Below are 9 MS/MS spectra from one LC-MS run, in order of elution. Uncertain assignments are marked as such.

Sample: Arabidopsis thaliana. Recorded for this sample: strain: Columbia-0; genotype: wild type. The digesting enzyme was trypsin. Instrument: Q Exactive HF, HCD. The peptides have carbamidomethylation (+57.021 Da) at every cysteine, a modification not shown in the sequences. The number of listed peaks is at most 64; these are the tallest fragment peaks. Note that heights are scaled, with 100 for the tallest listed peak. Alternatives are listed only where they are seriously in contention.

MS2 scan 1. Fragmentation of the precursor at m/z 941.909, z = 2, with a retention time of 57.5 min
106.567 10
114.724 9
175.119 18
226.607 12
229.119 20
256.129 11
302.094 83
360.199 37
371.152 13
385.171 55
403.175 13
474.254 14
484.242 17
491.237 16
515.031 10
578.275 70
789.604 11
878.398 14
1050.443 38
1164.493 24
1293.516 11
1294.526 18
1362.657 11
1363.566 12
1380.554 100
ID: LDSSVSENGDNWSMGQR with an M+1 precursor (99%)
Chemical formula: C75H116N24O31S
Peak identities: y_1+ at 175.12; b_2+ at 229.12; y_3+ at 360.20; b_4-H2O+ at 385.17; b_4+ at 403.18; b_5-H2O+ at 484.24; y_4+ at 491.24; y_5+ at 578.28; y_7+ at 878.40; y_9+ at 1050.44; y_10+ at 1164.49; y_11+ at 1293.52; y_11+ isotope at 1294.53; y_12+ at 1380.55

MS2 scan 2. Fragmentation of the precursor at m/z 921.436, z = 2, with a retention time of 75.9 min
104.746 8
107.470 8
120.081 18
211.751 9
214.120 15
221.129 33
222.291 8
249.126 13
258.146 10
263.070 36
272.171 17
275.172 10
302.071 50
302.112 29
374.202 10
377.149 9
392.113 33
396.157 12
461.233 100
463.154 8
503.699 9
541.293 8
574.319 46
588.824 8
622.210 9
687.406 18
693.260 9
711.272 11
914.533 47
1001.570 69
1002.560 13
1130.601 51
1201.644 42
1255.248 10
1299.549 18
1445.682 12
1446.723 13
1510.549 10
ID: TFM(+15.99)DEAESGGLLLGEQK with an M+1 precursor (99%)
Chemical formula: C78H125N19O30S
Peak identities: F immonium at 120.08; a_2+ at 221.13; b_2+ at 249.13; y_2-NH3+ at 258.15; int(M(+15.99)D) at 263.07; y_2+ at 275.17; int(M(+15.99)DE) at 392.11; b_3+ at 396.16; y_4+ at 461.23; y_5+ at 574.32; b_5-H2O+ at 622.21; y_6+ at 687.41; b_6-H2O+ at 693.26; b_6+ at 711.27; y_9+ at 914.53; y_10+ at 1001.57; y_11+ at 1130.60; y_12+ at 1201.64

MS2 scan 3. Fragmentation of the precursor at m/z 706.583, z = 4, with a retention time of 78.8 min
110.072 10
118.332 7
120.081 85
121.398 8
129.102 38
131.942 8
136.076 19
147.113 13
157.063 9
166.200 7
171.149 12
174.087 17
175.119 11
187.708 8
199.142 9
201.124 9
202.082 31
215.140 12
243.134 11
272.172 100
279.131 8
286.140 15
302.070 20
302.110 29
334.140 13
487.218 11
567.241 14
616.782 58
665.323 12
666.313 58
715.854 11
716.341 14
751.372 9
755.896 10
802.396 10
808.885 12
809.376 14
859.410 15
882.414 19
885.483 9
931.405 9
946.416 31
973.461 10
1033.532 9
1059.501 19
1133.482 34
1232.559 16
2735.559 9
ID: NSDGISKDEIFDAVVVCNGHYTEPR with an M+1 precursor (99%)
Chemical formula: C120H184N34O43S
Peak identities: H immonium at 110.07; F immonium at 120.08; Y immonium at 136.08; a_2+ at 174.09; y_1+ at 175.12; int(IS) at 201.12; b_2+ at 202.08; int(EI-CO) at 215.14; int(EI) at 243.13; y_2+ at 272.17; int(DGI) at 286.14; int(FDA) at 334.14; b_5+ at 487.22; y_9++ at 567.24; y_10++ at 616.78; y_5+ at 665.32; y_11++ at 666.31; y_12++ at 715.85; y_13++ at 751.37; y_6+ at 802.40; y_14++ at 808.89; y_7+ at 859.41; y_15++ at 882.41; b_9+ at 946.42; y_8+ at 973.46; b_10+ at 1059.50; y_9+ at 1133.48; y_10+ at 1232.56

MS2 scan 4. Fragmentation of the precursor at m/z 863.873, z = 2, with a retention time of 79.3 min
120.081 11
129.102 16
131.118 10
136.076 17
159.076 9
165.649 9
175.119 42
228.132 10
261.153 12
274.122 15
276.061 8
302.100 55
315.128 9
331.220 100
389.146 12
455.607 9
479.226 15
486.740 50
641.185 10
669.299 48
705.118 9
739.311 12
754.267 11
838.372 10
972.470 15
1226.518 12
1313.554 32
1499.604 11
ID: LCDSYDMFFTDRR with an M+1 precursor (90%)
Chemical formula: C74H108N20O24S2
Peak identities: F immonium at 120.08; Y immonium at 136.08; y_1+ at 175.12; b_2+ at 274.12; y_2+ at 331.22; b_3+ at 389.15; y_7++ at 486.74; y_10++ at 669.30; b_6+ at 754.27; y_7+ at 972.47

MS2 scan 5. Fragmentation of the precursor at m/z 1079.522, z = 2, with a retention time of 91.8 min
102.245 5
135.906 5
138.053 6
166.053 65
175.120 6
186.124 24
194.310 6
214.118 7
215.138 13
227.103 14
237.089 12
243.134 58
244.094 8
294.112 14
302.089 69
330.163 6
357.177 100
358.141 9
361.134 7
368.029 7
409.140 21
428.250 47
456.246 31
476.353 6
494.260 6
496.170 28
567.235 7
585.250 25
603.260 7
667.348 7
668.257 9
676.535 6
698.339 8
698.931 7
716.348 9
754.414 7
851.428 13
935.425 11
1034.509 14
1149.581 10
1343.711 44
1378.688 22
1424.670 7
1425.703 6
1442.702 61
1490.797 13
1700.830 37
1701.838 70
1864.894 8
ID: IESADSIPNLHSIITASDGAM(+15.99) (99%)
Chemical formula: C90H148N24O35S
Peak identities: y_1+ at 166.05; a_2+ at 215.14; y_2+ at 237.09; b_2+ at 243.13; int(DGA) at 244.09; y_3+ at 294.11; b_3+ at 330.16; int(SADS) at 361.13; y_4+ at 409.14; y_5+ at 496.17; b_6-H2O+ at 585.25; b_6+ at 603.26; y_7+ at 668.26; b_7-H2O+ at 698.34; b_7+ at 716.35; y_14-CH4SO+ at 1378.69; y_14-H2O+ at 1424.67; y_14+ at 1442.70; b_14+ at 1490.80

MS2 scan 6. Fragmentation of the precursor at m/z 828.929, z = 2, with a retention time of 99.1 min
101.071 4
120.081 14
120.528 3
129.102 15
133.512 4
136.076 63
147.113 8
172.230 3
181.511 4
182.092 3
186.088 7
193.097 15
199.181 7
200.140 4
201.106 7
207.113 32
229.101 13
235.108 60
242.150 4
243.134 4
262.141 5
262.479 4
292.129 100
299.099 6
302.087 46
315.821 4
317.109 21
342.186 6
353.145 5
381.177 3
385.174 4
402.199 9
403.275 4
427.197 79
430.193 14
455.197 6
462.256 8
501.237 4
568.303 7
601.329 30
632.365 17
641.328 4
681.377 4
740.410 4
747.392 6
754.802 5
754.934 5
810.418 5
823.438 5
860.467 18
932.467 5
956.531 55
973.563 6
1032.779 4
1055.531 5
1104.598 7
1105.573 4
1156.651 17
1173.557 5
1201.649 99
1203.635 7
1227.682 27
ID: YAGYPMLLDAVTVDK with an M+1 precursor (90%)
Chemical formula: C76H118N16O23S
Peak identities: y_1-H2O+ at 129.10; Y immonium at 136.08; y_1+ at 147.11; int(PM-CO) at 201.11; a_2+ at 207.11; int(PM) at 229.10; b_2+ at 235.11; y_2+ at 262.14; b_3+ at 292.13; int(PML) at 342.19; a_4+ at 427.20; b_4+ at 455.20; y_4+ at 462.26; y_11++ at 601.33; y_6+ at 632.37; y_7+ at 747.39; y_8+ at 860.47; y_9-NH3+ at 956.53; y_9+ at 973.56; y_10+ at 1104.60; y_11+ at 1201.65

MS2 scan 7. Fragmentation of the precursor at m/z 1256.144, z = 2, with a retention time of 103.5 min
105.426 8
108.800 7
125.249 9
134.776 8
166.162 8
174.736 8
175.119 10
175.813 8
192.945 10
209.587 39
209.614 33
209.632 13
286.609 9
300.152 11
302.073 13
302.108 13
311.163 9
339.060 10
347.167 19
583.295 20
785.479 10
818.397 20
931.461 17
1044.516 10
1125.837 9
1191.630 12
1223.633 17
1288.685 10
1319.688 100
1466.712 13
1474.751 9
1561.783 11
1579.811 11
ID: LGEIEEFILM(+15.99)PNVANLQHVGDR with an M+1 precursor (90%)
Chemical formula: C110H176N30O35S
Peak identities: y_1+ at 175.12; b_3+ at 300.15; y_3+ at 347.17; y_5+ at 583.30; b_7+ at 818.40; b_8+ at 931.46; prec-CH4SO++ at 1223.63; y_12+ at 1319.69; y_13+ at 1466.71; y_14-H2O+ at 1561.78; y_14+ at 1579.81

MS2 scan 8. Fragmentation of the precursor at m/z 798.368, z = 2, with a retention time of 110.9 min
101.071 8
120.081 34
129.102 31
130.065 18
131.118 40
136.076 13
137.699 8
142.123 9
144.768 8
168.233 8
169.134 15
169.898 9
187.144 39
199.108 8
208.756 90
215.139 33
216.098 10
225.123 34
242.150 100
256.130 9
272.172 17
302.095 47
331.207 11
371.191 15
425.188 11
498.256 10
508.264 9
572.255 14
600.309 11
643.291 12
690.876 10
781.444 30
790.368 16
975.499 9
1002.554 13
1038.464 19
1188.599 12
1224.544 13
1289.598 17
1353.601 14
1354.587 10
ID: LQEDAFTFAFMM(+15.99)K with an M+1 precursor (55%); or LQEDAFTFAFM(+15.99)MK with an M+1 precursor (45%)
The peaks do not settle the modification site.
Peak identities (best match): Q immonium at 101.07; F immonium at 120.08; y_1-H2O+ at 129.10; b_2-NH3+ at 225.12; b_2+ at 242.15; b_3+ at 371.19; y_3+ at 425.19; y_4+ at 572.26; y_5+ at 643.29; y_6+ at 790.37; y_8+ at 1038.46; y_10+ at 1224.54; y_11+ at 1353.60

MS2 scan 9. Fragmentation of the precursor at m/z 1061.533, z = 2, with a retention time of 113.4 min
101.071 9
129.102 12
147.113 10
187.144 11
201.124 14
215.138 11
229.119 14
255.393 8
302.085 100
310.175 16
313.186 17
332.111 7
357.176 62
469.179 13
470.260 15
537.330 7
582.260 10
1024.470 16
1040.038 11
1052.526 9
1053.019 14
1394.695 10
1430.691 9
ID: DIQIQ(+0.98)QMEEQLNQLVYK with an M+1 precursor (35%); or DIQIQQ(+0.98)MEEQLNQLVYK with an M+1 precursor (25%); or DIQIQQMEEQLNQLVYK with an M+2 precursor (15%); or DIQIQQMEEQLN(+0.98)QLVYK with an M+1 precursor (10%)
Deamidation and a 13C precursor both add about 1 Da.
Peak identities (best match): Q immonium at 101.07; y_1-H2O+ at 129.10; y_1+ at 147.11; a_2+ at 201.12; b_2+ at 229.12; y_2+ at 310.18; b_3+ at 357.18; b_4+ at 470.26; y_11+ at 1394.70